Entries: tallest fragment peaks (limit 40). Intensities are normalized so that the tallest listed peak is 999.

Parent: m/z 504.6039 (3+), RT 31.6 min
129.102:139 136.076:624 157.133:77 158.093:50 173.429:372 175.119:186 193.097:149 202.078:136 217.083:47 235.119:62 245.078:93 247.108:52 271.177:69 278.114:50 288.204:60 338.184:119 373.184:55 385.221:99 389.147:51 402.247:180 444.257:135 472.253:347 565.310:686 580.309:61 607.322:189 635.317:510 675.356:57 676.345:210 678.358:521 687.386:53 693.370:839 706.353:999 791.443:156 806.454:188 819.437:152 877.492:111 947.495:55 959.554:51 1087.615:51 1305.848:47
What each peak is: 136.076 Y immonium, 158.093 y1-NH3, 175.119 y1, 217.083 int(ES), 271.177 y2-NH3, 278.114 int(YN), 288.204 y2, 373.184 b3, 385.221 y3-NH3, 402.247 y3, 444.257 a4, 472.253 b4, 565.310 y4, 607.322 a5, 635.317 b5, 676.345 y5-NH3, 678.358 y11++, 693.370 y5, 706.353 b6, 791.443 a7, 806.454 y6, 819.437 b7, 877.492 y7, 947.495 b8
Best candidate: RESVYAIQYNIR (high, 99%)
Calculated monoisotopic mass: 1510.7892 Da | Matched intensity: 81% | Cleavages seen: 10 of 11 | Residues the ladder does not order: E2-S3

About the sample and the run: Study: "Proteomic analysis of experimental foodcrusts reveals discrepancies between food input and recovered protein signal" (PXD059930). The protease here was trypsin. Acquisition details: instrument Orbitrap Fusion, fragmentation HCD.